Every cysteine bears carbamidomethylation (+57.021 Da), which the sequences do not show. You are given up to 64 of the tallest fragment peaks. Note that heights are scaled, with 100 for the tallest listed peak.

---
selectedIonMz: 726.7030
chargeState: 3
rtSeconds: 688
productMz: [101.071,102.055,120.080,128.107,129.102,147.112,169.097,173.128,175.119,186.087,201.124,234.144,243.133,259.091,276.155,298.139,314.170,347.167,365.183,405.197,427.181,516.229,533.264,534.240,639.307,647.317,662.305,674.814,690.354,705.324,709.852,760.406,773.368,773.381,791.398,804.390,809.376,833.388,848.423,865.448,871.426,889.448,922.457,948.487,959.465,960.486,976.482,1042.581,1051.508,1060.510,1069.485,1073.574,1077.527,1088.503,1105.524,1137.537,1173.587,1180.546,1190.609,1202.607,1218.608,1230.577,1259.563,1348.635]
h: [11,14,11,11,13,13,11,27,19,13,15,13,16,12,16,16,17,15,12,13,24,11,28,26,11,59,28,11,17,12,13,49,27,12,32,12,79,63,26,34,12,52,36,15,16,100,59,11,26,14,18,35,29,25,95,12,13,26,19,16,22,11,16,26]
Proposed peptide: KRFEETGQELAELLEEEK 99%
PTMs: none | Error: +0.9 ppm | Explained intensity: 54% | Observed mass: 2177.087 Da
Fragment ions:
101.07  immonium Q
102.06  immonium E
120.08  immonium F
129.10  y1-H2O
147.11  y1
186.09  GQ internal
243.13  EL internal
259.09  EE internal
276.16  y2
314.17  ELA internal
405.20  y3
516.23  y4-H2O
534.24  y4
647.32  y5
690.35  b5
709.85  b12++
760.41  y6
791.40  b6
848.42  b7
889.45  y7
948.49  a8
960.49  y8
976.48  b8
1073.57  y9
1077.53  a9
1088.50  b9-NH3
1105.52  b9
1190.61  a10
1202.61  y10
1218.61  b10

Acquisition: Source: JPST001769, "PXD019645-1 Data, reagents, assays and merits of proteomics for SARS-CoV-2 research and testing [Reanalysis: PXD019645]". Digestion protease: trypsin. Spectrometer: Orbitrap Fusion Lumos.